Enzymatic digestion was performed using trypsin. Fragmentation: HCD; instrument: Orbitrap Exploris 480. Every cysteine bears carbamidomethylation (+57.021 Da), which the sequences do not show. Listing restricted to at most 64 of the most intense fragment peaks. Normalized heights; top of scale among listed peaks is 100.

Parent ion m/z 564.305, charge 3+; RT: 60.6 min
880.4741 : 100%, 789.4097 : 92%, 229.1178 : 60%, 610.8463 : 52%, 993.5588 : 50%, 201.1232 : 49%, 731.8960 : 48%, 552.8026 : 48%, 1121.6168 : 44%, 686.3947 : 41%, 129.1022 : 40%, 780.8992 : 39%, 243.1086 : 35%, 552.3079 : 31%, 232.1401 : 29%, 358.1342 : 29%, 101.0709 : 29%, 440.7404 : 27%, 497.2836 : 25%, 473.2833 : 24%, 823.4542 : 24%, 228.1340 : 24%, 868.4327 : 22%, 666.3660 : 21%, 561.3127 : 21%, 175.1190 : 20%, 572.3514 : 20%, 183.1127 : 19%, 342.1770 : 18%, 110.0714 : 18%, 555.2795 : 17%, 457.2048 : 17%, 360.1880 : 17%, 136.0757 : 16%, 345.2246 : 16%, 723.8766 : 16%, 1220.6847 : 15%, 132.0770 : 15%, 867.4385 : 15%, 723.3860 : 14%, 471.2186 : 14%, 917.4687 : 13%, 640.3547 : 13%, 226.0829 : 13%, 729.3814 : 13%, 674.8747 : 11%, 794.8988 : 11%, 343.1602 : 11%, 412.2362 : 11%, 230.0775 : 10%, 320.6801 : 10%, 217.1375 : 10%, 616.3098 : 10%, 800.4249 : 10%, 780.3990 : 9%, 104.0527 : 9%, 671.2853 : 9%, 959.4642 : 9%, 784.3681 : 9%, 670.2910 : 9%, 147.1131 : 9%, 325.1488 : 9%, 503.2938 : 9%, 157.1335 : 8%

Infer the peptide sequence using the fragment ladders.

The precursor appears at m/z 564.305 with charge 3+; its neutral mass is 1689.893 Da.

The y series goes from the C-terminus, and its starting value is water plus a proton (19.018):
y1 175.1190: +156.1012 = R
y2 232.1401: +57.0211 = G
y3 345.2246: +113.0845 = L/I
y4 473.2833: +128.0587 = Q
y5 572.3514: +99.0681 = V
y6 686.3947: +114.0433 = N
y7 823.4542: +137.0595 = H
y8 880.4741: +57.0199 = G
y9 993.5588: +113.0847 = L/I
y10 1121.6168: +128.0580 = Q
y11 1220.6847: +99.0679 = V
From the end of the y ladder to the whole peptide (MH+): 470.22 = an unassigned stretch

We read the b series from the N-terminus, starting from a proton (1.007):
b2 229.1178: +228.1105 = tentatively D + L/I, or E + V, or M + P, order unknown
b3 343.1602: +114.0424 = N
b4 471.2186: +128.0584 = Q

The steps fix {228.1105}NQVQLGHNVQLGR, where a mass stands for residues that they leave open. L stands for leucine or isoleucine, which have the same mass.

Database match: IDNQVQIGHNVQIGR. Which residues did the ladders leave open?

ID weighs 228.111, for the gap of 228.1105.
Calculated mass 1689.891 Da; observed 1689.893 Da.

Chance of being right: 0.99
Ions assigned:
| m/z | ion |
|---|---|
| 175.1190 | y1 |
| 232.1401 | y2 |
| 345.2246 | y3 |
| 473.2833 | y4 |
| 572.3514 | y5 |
| 686.3947 | y6 |
| 823.4542 | y7 |
| 880.4741 | y8 |
| 440.7404 | y8++ |
| 993.5588 | y9 |
| 497.2836 | y9++ |
| 1121.6168 | y10 |
| 561.3127 | y10++ |
| 1220.6847 | y11 |
| 610.8463 | y11++ |
| 674.8747 | y12++ |
| 731.8960 | y13++ |
| 789.4097 | y14++ |
| 229.1178 | b2 |
| 343.1602 | b3 |
| 471.2186 | b4 |
| 552.8026 | y10-NH3++ |
| 666.3660 | y12-NH3++ |
| 723.3860 | y13-NH3++ |
| 780.3990 | y14-H2O++ |
| 780.8992 | y14-NH3++ |
| 325.1488 | b3-H2O |
| 201.1232 | a2 |
| 228.1340 | int. QV |
| 230.0775 | int. DN |
| 243.1086 | int. NQ |
| 342.1770 | int. NQV |
| 358.1342 | int. DNQ |
| 457.2048 | int. DNQV |
| 101.0709 | imm. Q |
| 110.0714 | imm. H |